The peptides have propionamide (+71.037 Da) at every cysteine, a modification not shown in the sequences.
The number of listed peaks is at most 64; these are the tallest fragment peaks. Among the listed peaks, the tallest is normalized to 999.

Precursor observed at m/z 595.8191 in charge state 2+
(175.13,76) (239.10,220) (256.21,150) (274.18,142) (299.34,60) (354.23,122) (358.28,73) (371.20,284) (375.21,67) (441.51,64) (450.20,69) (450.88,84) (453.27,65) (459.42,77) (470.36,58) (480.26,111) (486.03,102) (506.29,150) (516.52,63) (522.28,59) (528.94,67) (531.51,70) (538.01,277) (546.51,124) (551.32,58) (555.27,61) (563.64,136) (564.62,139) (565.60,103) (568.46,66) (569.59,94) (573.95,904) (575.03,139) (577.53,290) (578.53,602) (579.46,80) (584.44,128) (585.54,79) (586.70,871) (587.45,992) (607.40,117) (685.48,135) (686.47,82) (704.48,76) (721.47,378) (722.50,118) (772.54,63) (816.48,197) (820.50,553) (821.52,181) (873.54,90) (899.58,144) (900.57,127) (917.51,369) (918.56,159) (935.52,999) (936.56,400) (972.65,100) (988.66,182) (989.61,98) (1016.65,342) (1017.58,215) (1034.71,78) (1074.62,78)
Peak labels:
y8 935.52
precursor-H2O 2+ 586.70
y7 820.50
y8 iso1 936.56
y6 721.47
b8 917.51
b9 1016.65
b3 371.20
b9 iso1 1017.58
b7 816.48
y7 iso1 821.52
b8 iso1 918.56
b2 256.21
y4 506.29
b8-H2O 899.58
y2 274.18
b6 685.48
b5 584.44
y9 2+ 546.51
b3-NH3 354.23
y6 iso1 722.50
y5 607.40
y9-NH3 1074.62
y6-NH3 704.48
y1 175.13
y3-NH3 358.28
y3 375.21
b4-NH3 453.27
b4 470.36
Possible sequences:
#1 VRDVNTMTVR (high, 99%)
Mods: none
Theoretical neutral mass: 1189.6237 Da
Precursor error: -0.1 ppm
Matched intensity: 53%
Backbone bonds with an ion: 9 of 9
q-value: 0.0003
Residues the ladder does not order: none

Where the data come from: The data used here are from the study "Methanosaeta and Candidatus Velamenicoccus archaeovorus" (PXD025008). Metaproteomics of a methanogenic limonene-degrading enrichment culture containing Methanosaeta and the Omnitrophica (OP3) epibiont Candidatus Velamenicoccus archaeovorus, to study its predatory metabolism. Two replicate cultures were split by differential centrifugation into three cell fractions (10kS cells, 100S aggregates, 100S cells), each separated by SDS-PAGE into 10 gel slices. Differential ultracentrifugation (10 000 S and 100 S), protein extraction, SDS-PAGE with 10 slices per lane, in-gel trypsin digestion, C18 ZipTip cleanup, Easy-nLC II nano-HPLC with LTQ Orbitrap Velos MS/MS. Proteins were cut into peptides with trypsin. Instrument: LTQ Orbitrap Velos (fragmentation by CID). MS2 resolution: low (0.5 m/z tolerance).